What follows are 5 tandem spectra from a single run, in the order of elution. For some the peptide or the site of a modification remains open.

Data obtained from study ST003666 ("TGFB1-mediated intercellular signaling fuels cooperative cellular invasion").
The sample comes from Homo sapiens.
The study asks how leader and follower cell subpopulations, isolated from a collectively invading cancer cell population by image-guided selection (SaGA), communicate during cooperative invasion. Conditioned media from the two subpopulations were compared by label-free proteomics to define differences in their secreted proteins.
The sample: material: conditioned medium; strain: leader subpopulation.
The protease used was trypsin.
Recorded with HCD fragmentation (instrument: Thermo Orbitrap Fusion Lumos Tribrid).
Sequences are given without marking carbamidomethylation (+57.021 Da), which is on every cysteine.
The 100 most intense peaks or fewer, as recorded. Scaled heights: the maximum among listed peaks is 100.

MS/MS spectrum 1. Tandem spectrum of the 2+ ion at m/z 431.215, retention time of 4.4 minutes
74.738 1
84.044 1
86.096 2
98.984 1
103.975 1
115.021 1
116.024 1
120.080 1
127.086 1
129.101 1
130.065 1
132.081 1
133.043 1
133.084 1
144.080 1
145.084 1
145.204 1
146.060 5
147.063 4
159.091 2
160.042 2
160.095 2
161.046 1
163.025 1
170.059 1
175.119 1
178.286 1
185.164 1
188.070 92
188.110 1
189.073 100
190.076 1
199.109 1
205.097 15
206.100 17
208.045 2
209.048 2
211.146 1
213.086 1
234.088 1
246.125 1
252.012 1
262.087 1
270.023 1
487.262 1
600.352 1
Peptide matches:
* CTIGPASR: 55%
Ion assignments: 175.119 = y1 +R, 487.262 = y5, 600.352 = y6 +I, 262.087 = b2 +CT, 133.043 = a1, 234.088 = a2, 86.096 = imm. L/I

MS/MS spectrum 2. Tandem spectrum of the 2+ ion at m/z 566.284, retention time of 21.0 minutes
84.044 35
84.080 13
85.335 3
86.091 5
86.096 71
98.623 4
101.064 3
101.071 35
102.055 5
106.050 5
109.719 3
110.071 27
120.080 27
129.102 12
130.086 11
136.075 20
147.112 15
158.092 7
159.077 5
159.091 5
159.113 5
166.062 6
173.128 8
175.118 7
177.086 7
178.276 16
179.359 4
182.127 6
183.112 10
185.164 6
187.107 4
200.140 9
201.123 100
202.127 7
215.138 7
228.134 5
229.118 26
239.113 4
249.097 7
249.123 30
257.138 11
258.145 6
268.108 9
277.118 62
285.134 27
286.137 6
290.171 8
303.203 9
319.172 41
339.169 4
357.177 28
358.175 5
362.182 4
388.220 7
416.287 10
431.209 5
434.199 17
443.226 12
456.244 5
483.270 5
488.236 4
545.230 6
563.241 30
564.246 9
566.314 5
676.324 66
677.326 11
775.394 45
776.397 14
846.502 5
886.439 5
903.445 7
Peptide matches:
* DLQVLEDSGR: 99%
Mods: none | Backbone bonds with an ion: 7 of 9 | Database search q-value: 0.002 | Taxon: Homo sapiens
Ion assignments: 175.118 = y1 +R, 319.172 = y3 +SG, 434.199 = y4 +D, 563.241 = y5 +E, 676.324 = y6 +L, 775.394 = y7 +V, 903.445 = y8 +Q, 229.118 = b2 +DL, 357.177 = b3 +Q, 456.244 = b4 +V, 158.092 = y1-NH3, 545.230 = y5-H2O, 443.226 = y8-H2O++, 339.169 = b3-H2O, 201.123 = a2, 200.140 = QV-CO internal, 228.134 = QV internal, 84.044 = imm. E-H2O, 86.096 = imm. L/I, 101.071 = imm. Q, 102.055 = imm. E, 202.127 = a2 isotope, 564.246 = y5 isotope, 677.326 = y6 isotope, 776.397 = y7 isotope

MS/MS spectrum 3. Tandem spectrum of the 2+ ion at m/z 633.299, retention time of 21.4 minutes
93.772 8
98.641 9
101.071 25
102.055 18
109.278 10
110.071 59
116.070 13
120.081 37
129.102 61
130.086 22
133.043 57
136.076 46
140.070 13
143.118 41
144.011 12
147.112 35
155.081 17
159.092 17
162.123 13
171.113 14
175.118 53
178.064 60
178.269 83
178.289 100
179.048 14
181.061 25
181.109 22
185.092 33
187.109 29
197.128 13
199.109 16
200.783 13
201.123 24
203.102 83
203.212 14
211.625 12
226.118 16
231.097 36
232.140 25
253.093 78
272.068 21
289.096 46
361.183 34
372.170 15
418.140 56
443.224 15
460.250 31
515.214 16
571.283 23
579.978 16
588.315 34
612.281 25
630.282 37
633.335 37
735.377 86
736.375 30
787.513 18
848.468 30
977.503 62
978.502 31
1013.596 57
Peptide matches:
* CQELFQVGER: 99%
Mods: only the fixed ones | Backbone bonds with an ion: 7 of 9 | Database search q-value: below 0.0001 | Taxon: Homo sapiens
Ion assignments: 175.118 = y1 +R, 361.183 = y3 +GE, 460.250 = y4 +V, 588.315 = y5 +Q, 735.377 = y6 +F, 848.468 = y7 +L, 977.503 = y8 +E, 289.096 = b2 +CQ, 418.140 = b3 +E, 443.224 = y4-NH3, 571.283 = y5-NH3, 272.068 = b2-NH3, 133.043 = a1, 101.071 = imm. Q, 102.055 = imm. E, 120.081 = imm. F, 736.375 = y6 isotope, 978.502 = y8 isotope

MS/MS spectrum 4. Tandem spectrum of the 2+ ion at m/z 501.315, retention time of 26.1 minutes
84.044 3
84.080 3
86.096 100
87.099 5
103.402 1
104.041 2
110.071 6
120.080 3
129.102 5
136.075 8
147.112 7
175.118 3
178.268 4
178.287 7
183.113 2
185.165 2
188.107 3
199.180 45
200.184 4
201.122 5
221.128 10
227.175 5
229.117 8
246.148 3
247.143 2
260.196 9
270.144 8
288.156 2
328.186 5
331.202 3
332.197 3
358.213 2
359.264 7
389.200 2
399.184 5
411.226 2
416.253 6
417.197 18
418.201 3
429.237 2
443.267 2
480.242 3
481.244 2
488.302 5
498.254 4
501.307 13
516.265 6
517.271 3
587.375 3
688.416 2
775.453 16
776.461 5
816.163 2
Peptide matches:
* IISTVEVLK: 99%
Mods: none | Backbone bonds with an ion: 7 of 8 | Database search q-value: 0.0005 | Taxon: Homo sapiens
Ion assignments: 147.112 = y1 +K, 260.196 = y2 +L, 359.264 = y3 +V, 488.302 = y4 +E, 587.375 = y5 +V, 688.416 = y6 +T, 775.453 = y7 +S, 227.175 = b2 +II, 129.102 = y1-H2O, 199.180 = a2, 183.113 = IS-H2O internal, 201.122 = IS internal, 229.117 = VE internal, 270.144 = STV-H2O internal, 288.156 = STV internal, 328.186 = VEV internal, 417.197 = STVE internal, 84.044 = imm. E-H2O, 84.080 = imm. K-NH3, 86.096 = imm. L/I, 87.099 = imm. L/I isotope, 200.184 = a2 isotope, 418.201 = STVE internal isotope, 776.461 = y7 isotope

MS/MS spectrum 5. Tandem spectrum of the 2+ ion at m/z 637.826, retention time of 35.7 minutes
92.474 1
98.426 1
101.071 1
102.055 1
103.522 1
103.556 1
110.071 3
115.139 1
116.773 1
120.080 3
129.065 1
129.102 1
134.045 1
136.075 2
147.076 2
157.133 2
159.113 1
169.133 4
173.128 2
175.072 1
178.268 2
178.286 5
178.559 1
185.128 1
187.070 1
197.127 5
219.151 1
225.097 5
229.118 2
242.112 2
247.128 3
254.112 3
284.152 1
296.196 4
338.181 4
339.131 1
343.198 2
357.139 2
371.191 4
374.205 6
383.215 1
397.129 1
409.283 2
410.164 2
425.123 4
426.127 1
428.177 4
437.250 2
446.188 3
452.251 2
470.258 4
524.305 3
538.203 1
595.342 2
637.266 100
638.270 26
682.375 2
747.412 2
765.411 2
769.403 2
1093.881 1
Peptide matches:
* SSPVVIDASTAID: 99%
Mods: none | Backbone bonds with an ion: 6 of 12 | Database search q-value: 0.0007 | Taxon: Homo sapiens
Ion assignments: 134.045 = y1 +D, 247.128 = y2 +I, 175.072 = b2 +SS, 371.191 = b4 +PV, 470.258 = b5 +V, 769.403 = b8 +IDA, 229.118 = y2-H2O, 254.112 = b3-H2O, 452.251 = b5-H2O, 147.076 = a2, 343.198 = a4